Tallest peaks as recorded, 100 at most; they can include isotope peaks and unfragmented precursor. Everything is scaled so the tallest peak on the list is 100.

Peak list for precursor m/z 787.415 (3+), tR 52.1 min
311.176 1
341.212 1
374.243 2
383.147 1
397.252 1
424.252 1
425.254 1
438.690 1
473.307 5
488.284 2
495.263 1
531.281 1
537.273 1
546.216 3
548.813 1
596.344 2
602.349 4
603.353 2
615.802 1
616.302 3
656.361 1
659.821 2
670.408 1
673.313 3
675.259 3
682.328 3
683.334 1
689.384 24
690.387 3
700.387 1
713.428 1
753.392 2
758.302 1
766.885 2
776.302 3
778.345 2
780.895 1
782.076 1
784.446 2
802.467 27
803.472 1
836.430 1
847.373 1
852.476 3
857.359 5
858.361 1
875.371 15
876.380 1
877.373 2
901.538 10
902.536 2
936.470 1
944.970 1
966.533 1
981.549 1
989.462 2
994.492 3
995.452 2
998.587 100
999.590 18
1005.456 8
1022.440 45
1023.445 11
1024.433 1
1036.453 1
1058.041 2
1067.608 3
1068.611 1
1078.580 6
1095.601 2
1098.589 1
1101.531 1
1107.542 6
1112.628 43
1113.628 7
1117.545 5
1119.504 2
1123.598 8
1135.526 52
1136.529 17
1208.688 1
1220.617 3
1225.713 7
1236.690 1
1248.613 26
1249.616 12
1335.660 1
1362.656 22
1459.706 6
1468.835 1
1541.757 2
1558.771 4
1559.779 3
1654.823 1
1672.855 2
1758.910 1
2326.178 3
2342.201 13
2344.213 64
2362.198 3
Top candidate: MNHYETVFILNPVLSEVQVK
How sure: 99%
Runners-up: none found
Modified residues: none
Monoisotopic mass: 2359.2246 Da
Share of listed intensity explained: 75%
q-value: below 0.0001
From protein: Small ribosomal subunit protein bS6 (rpsF, A5FE77)
Position in protein: 1-20
Protein's organism: Flavobacterium johnsoniae
Precursor neutral mass: 2359.223 Da
Assigned peaks:
ion	m/z
y(3)	374.243
b(3)	383.147
y(4)	473.307
internal FILN	488.284
b(4)	546.216
y(5)	602.349
y(5) isotope	603.353
b(10)-H2O^2+	615.802
b(10)-NH3^2+	616.302
b(11)-NH3^2+	673.313
b(5)	675.259
y(6)	689.384
y(6) isotope	690.387
b(6)-H2O	758.302
b(6)	776.302
y(7)-H2O	784.446
y(7)	802.467
y(7) isotope	803.472
b(14)^2+	836.430
a(7)	847.373
b(7)-H2O	857.359
b(7)-H2O isotope	858.361
b(7)	875.371
b(7) isotope	876.380
y(8)	901.538
y(8) isotope	902.536
y(9)-NH3	981.549
y(9)	998.587
y(9) isotope	999.590
b(8)	1022.440
b(8) isotope	1023.445
b(18)^2+	1058.041
y(10)-NH3	1095.601
y(10)	1112.628
y(10) isotope	1113.628
b(9)	1135.526
b(9) isotope	1136.529
y(11)-NH3	1208.688
a(10)	1220.617
y(11)	1225.713
b(10)	1248.613
b(10) isotope	1249.616
b(11)	1362.656
b(12)	1459.706
y(13)-NH3	1468.835
b(13)-NH3	1541.757
b(13)	1558.771
b(13) isotope	1559.779
b(14)-NH3	1654.823
b(15)	1758.910

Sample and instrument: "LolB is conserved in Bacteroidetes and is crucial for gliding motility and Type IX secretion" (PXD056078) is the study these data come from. Source species: Flavobacterium johnsoniae. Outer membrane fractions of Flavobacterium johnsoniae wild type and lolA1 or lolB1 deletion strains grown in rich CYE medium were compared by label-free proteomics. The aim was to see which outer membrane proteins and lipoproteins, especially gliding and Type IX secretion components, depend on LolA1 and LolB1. The peptides result from digestion with trypsin. Instrument = timsTOF Pro.